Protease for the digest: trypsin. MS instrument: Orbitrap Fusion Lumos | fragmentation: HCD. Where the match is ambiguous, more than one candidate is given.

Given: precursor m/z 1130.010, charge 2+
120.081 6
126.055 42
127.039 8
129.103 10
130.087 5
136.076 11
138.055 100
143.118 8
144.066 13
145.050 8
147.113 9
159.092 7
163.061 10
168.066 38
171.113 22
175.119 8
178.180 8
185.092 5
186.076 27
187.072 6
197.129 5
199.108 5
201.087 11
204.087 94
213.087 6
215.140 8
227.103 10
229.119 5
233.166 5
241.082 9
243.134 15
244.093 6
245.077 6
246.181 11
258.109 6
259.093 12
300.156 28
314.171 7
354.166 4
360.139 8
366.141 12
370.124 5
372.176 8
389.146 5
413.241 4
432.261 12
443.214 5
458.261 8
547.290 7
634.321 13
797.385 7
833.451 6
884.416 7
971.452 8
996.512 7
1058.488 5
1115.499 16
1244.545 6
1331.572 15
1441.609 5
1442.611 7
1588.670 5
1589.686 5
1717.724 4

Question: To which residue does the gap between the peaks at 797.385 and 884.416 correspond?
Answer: The gap equals 87.031 and corresponds to serine (S), which has a residue mass of 87.032.

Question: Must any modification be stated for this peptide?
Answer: Modified: yes (deamidation on Q10).

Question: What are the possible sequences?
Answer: VAELEEEQSQ[Deamidated]GSSSYSDWVK [very high, 99%]

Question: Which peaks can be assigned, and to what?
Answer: 147.113: y(1), 246.181: y(2), 432.261: y(3), 547.290: y(4), 634.321: y(5), 797.385: y(6), 884.416: y(7), 971.452: y(8), 1058.488: y(9), 1115.499: y(10), 1244.545: y(11), 1331.572: y(12), 1588.670: y(14), 1717.724: y(15), 171.113: b(2), 300.156: b(3), 413.241: b(4), 129.103: y(1)-H2O, 130.087: y(1)-NH3, 1442.611: y(13)-NH3, 143.118: a(2), 314.171: int AEL, 354.166: int ELE-H2O, 372.176: int ELE, 389.146: int SDW, 443.214: int AELE, 136.076: imm. Y, 159.092: imm. W, 1589.686: y(14) isotope

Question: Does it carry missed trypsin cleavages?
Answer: The peptide contains none.

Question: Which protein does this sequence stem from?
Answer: Microtubule-associated protein 1A (MAP1A, P78559, Homo sapiens), residues 106 to 125 (not unique: other genes encoding it, 2).